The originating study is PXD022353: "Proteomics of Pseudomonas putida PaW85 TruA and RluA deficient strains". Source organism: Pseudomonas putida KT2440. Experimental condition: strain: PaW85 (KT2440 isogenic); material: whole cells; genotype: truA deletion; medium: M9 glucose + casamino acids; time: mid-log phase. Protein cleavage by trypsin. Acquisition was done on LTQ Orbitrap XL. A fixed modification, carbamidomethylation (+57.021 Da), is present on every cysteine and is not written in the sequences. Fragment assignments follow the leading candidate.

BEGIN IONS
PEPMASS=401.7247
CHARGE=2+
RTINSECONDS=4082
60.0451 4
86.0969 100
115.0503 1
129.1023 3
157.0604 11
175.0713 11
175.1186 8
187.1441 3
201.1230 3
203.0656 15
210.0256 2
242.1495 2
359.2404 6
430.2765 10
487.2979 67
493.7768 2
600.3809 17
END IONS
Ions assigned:
175.1186,y1
359.2404,y3
430.2765,y4
487.2979,y5
600.3809,y6
203.0656,b2
60.0451,a1
175.0713,a2
242.1495,internal IGA
86.0969,immonium L/I
Candidates:
1. SDIGALAR, 99%
PTMs: none | Calculated monoisotopic mass: 801.4345 Da | Error: +0.5 ppm | Bond coverage: 5 of 7 | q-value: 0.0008 | From protein: Pyruvate carboxylase subunit B (pycB, Q88C37) | Organism: Pseudomonas putida | Residues whose order the peaks leave open: S1-D2, L6-A7